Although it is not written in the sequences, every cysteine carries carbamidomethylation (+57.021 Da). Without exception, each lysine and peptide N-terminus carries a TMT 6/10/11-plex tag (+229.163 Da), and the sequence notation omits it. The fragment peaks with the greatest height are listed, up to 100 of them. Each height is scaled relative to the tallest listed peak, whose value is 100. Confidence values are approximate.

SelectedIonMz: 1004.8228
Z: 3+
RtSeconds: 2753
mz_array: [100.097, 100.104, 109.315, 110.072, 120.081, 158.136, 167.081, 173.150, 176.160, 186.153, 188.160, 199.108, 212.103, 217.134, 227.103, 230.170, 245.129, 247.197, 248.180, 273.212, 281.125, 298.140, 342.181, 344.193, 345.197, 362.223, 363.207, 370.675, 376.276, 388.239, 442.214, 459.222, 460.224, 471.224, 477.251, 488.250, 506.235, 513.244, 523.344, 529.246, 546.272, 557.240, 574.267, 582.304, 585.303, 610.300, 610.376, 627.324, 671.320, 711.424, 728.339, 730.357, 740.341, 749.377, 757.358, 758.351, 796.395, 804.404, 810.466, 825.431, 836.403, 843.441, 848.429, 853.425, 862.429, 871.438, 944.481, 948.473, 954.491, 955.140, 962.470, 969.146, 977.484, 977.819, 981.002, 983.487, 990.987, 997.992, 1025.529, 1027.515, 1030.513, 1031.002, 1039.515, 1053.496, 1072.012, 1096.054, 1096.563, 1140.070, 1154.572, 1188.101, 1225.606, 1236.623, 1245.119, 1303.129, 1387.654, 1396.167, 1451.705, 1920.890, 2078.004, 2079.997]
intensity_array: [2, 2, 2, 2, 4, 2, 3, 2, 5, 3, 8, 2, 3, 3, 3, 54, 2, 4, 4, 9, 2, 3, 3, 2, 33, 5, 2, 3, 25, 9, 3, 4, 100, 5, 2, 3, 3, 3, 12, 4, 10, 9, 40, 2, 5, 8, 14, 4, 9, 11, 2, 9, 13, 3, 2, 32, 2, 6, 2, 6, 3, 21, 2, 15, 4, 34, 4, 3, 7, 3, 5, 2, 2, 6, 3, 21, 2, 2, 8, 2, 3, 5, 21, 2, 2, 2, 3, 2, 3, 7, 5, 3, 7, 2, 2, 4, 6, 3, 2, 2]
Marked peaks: [(120.081, "immonium F"), (199.108, "internal PE-CO"), (212.103, "internal NP"), (217.134, "internal PF-CO"), (227.103, "internal PE"), (230.170, "intact tag"), (245.129, "internal PF"), (298.140, "internal PEA"), (342.181, "internal PPF"), (345.197, "b1"), (376.276, "y1"), (442.214, "b2-H2O"), (460.224, "b2"), (471.224, "internal PPFE"), (523.344, "y2"), (546.272, "a3"), (557.240, "b3-NH3"), (574.267, "b3"), (610.376, "y3"), (627.324, "internal PPFER"), (671.320, "b4"), (711.424, "y4"), (730.357, "a5"), (740.341, "b5-H2O"), (749.377, "b11++"), (758.351, "b5"), (804.404, "y12-CH4SO++"), (836.403, "y12++"), (843.441, "a6"), (853.425, "b6-H2O"), (862.429, "b13++"), (871.438, "b6"), (954.491, "y6-CH4SO"), (962.470, "b15++"), (983.487, "p-CH4SO+++"), (997.992, "b16++"), (1025.529, "y7-CH4SO"), (1154.572, "y8-CH4SO"), (1225.606, "y9-CH4SO"), (1451.705, "y11-CH4SO"), (2078.004, "b17-CH4SO")]
Matches:
1) DDNPSLPPFERPEAEAM[Oxidation]CTSFK: very high, 99%
PTMs: oxidation on M17; Chemical formula: C125[13C]8H204N30[15N]2O43S2; Backbone bonds with an ion: 15 of 21; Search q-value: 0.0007; Organism: Mus musculus; Observed mass: 3011.447 Da

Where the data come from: Organism: Mus musculus. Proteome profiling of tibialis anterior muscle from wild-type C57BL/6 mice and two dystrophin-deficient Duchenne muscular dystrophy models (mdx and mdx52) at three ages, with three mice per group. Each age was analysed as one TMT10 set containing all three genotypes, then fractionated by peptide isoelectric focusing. Sample conditions: strain: C57BL/6 background; material: tibialis anterior muscle; health: mixed: healthy and Duchenne muscular dystrophy models; multiplexed genotypes: wild type, mdx, mdx52 (3 mice each); fraction: IEF fraction 25. Digestion was done with trypsin. The fragmentation method was HCD, and the measurements were made on Q Exactive.